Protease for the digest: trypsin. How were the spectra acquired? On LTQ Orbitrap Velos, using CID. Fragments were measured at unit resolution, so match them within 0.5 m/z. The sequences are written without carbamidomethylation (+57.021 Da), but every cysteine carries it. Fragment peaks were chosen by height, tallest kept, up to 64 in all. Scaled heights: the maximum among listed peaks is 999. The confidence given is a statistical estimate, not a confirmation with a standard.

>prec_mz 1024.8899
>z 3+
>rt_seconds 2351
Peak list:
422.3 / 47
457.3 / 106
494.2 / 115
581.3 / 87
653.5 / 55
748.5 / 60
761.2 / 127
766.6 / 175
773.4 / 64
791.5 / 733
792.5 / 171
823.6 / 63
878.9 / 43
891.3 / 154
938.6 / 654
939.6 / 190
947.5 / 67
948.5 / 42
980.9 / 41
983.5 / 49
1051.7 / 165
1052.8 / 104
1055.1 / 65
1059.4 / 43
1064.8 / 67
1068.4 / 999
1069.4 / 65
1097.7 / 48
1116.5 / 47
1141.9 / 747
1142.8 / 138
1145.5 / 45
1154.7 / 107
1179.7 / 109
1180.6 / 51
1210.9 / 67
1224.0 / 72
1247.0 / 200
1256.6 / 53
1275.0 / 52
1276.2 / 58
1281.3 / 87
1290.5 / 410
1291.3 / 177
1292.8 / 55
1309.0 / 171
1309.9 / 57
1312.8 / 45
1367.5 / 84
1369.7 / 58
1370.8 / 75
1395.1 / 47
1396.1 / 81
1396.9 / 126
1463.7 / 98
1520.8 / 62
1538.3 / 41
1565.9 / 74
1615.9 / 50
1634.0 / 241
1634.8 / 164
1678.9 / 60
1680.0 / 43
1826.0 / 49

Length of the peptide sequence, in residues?
Its length is 29 residues.

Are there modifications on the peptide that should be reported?
Yes, the peptide carries a heavy SILAC label on R29.

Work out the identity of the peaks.
494.2,y4
581.3,y5 +S
791.5,y7 +PL
938.6,y8 +F
1051.7,y9 +I
1179.7,y10 +Q
1292.8,y11 +L
1210.9,y22^2
1309.0,y24^2 +PV
457.3,b5
653.5,b7 +PV
766.6,b8 +L
823.6,b9 +G
1463.7,b15
1520.8,b16 +G
761.2,b16^2
1634.0,b17 +I
891.3,b18^2 +F
947.5,b19^2 +L
1068.4,b21^2 +QI
1141.9,b22^2 +F
1247.0,b24^2 +PL
1290.5,b25^2 +S
1396.1,b27^2 +PD
748.5,b8-H2O
1615.9,b17-H2O
1281.3,b25-H2O^2
792.5,y7+i
939.6,y8+i
1052.8,y9+i
1180.6,y10+i
1634.8,b17+i

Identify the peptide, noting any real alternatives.
AGTQVPVLGPEDDLAGIFLQIFPLSPDPR(+10) - confident

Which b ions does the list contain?
b5, b7, b8, b9, b15, b16, b17, b18, b19, b21, b22, b24, b25 and b27.